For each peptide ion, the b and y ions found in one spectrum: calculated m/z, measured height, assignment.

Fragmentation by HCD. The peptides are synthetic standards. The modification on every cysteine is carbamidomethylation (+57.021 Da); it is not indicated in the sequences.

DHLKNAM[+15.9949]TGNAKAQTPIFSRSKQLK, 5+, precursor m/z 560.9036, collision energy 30
1203.721|0.048 y10
993.584|0.083 y8
852.002|0.048 y15(2+)
816.483|0.131 y14(2+)
769.746|0.250 y21(3+)
752.436|0.583 y13(2+)
731.732|0.071 y20(3+)
716.917|0.286 y12(2+)
708.053|0.107 y19(3+)
679.352|0.119 b6
659.041|0.583 y18(3+)
652.888|0.524 y11(2+)
649.320|0.060 b12(2+)
625.358|0.393 y17(3+)
608.315|0.095 b5
606.351|0.107 y16(3+)
603.382|0.202 y5
602.364|0.940 y10(2+)
585.272|0.238 b11(2+)
568.337|0.048 y15(3+)
549.753|0.131 b10(2+)
533.263|0.083 b15(3+)
497.296|0.119 y8(2+)
494.272|0.060 b4
456.894|0.119 b13(3+)
413.697|0.048 b7(2+)
401.912|0.167 y10(3+)
388.255|0.036 y3
366.177|0.250 b3
340.180|0.071 b6(2+)
260.197|0.167 y2
253.093|1.000 b2
147.113|0.274 y1

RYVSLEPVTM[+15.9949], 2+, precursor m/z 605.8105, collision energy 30
1045.568|0.150 b9
944.520|0.540 b8
845.452|0.040 b7
748.399|0.780 b6
619.356|0.100 b5
523.287|0.020 b9(2+)
506.272|0.020 b4
463.222|0.370 y4
423.229|0.040 b7(2+)
419.240|0.040 b3
374.703|0.030 b6(2+)
366.169|0.020 y3
320.172|0.030 b2
267.101|1.000 y2
166.053|0.400 y1

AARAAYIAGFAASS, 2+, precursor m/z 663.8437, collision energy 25
1134.605|0.250 b12
1063.568|0.310 b11
992.531|0.310 b10
886.430|0.010 y9
845.463|0.370 b9
788.441|0.240 b8
723.367|0.020 y8
717.404|0.200 b7
611.322|0.180 b13(2+)
610.283|0.060 y7
604.320|0.070 b6
567.806|0.280 b12(2+)
539.246|0.040 y6
532.288|1.000 b11(2+)
496.769|0.900 b10(2+)
482.225|0.030 y5
441.257|0.050 b5
423.235|0.190 b9(2+)
394.724|0.030 b8(2+)
359.206|0.010 b7(2+)
335.156|0.080 y4
299.183|0.020 b3
264.119|0.090 y3
193.082|0.300 y2
143.081|0.020 b2
106.050|0.020 y1

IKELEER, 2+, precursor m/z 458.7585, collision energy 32
803.426|0.200 y6
675.331|1.000 y5
546.288|0.240 y4
433.204|0.060 y3
402.217|0.440 y6(2+)
371.229|0.060 b3
304.162|0.140 y2
242.186|0.080 b2
175.119|0.090 y1

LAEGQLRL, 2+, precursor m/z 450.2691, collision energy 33
786.447|0.780 y7
768.436|0.040 b7
715.410|1.000 y6
586.367|0.500 y5
529.346|0.060 y4
401.287|0.100 y3
314.171|0.040 b3
288.203|0.090 y2
185.128|0.330 b2
132.102|0.240 y1

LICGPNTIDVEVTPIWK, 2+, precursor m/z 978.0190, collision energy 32
1728.863|0.050 y15
1568.832|0.150 y14
1511.810|0.100 y13
1414.758|0.050 y12
1412.709|0.010 b13
1300.715|0.110 y11
1212.593|0.010 b11
1199.667|0.230 y10
1086.583|0.470 y9
984.482|0.010 b9
971.556|0.180 y8
872.488|0.260 y7
869.455|0.020 b8
864.935|0.020 y15(2+)
784.920|0.010 y14(2+)
756.409|0.090 y13(2+)
743.445|0.130 y6
655.323|0.020 b6
644.377|0.330 y5
543.329|1.000 y4
446.276|0.040 y3
444.228|0.050 b4
387.206|0.130 b3
333.192|0.570 y2
227.175|0.210 b2
147.113|0.070 y1

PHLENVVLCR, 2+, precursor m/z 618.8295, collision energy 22
1002.540|0.800 y8
889.456|0.400 y7
570.303|0.800 y9(2+)
235.119|1.000 b2

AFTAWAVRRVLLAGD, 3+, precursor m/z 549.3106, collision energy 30
787.944|0.100 y14(2+)
756.944|0.040 b14(2+)
743.441|0.010 y7
728.433|0.050 b13(2+)
714.410|1.000 y13(2+)
692.914|0.040 b12(2+)
663.886|0.180 y12(2+)
628.367|0.100 y11(2+)
535.327|0.020 y10(2+)
320.160|0.010 b3
219.113|0.080 b2
191.066|0.050 y2
134.045|0.050 y1

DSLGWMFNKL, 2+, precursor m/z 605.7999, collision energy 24
1008.534|0.180 y8
951.403|0.080 b8
895.449|1.000 y7
838.428|0.250 y6
837.360|0.080 b7
690.292|0.180 b6
652.349|0.560 y5
559.251|0.280 b5
540.253|0.070 b9(2+)
504.770|0.400 y8(2+)
419.718|0.030 y6(2+)
374.240|0.230 y3
373.172|0.300 b4
316.150|0.120 b3
260.197|0.210 y2
203.066|0.250 b2
132.102|0.290 y1

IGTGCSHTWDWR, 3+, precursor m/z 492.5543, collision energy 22
763.352|0.020 y5
681.786|1.000 y11(2+)
662.305|0.020 y4
653.275|0.380 y10(2+)
602.751|0.110 y9(2+)
574.241|0.030 y8(2+)
558.232|0.040 b10(2+)
361.198|0.210 y2
272.160|0.020 b3
171.113|0.090 b2

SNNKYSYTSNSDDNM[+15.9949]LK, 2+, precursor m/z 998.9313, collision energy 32
1553.642|0.290 y13
1476.587|0.100 b13
1390.579|0.670 y12
1361.560|0.090 b12
1303.547|0.290 y11
1159.501|0.090 b10
1140.484|0.560 y10
1045.458|0.040 b9
1039.436|0.490 y9
958.427|0.670 b8
955.415|0.030 y16(2+)
952.404|0.210 y8
898.394|0.220 y15(2+)
869.336|0.100 b15(2+)
857.379|0.230 b7
841.372|0.270 y14(2+)
838.361|0.180 y7
795.819|0.030 b14(2+)
751.329|0.130 y6
694.315|0.390 b6
636.302|0.310 y5
607.283|1.000 b5
521.275|0.390 y4
444.220|0.490 b4
407.232|0.130 y3
316.125|0.270 b3
260.197|0.200 y2
202.082|0.620 b2
147.113|0.160 y1

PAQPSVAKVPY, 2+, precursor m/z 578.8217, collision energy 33
878.509|0.150 b9
860.488|0.220 y8
779.441|0.090 b8
763.435|0.030 y7
651.346|0.080 b7
580.309|0.050 b6
577.334|0.040 y5
506.297|0.020 y4
481.241|0.020 b5
439.758|0.010 b9(2+)
430.747|0.060 y8(2+)
394.208|0.030 b4
378.202|0.050 y3
297.156|0.450 b3
279.134|1.000 y2
182.081|0.110 y1
169.097|0.160 b2

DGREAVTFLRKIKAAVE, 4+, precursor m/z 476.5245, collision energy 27
729.353|0.020 b7
687.927|0.070 y12(2+)
638.393|1.000 y11(2+)
628.305|0.180 b6
596.688|0.030 y16(3+)
587.869|0.390 y10(2+)
586.012|0.640 b16(3+)
577.681|0.010 y15(3+)
552.990|0.060 b15(3+)
529.237|0.480 b5
517.298|0.010 y5
514.335|0.180 y9(2+)
458.954|0.040 y12(3+)
458.199|0.040 b4
457.793|0.010 y8(2+)
425.931|0.180 y11(3+)
392.248|0.020 y10(3+)
365.180|0.080 b7(2+)
314.656|0.060 b6(2+)
265.122|0.100 b5(2+)
247.129|0.020 y2
148.060|0.280 y1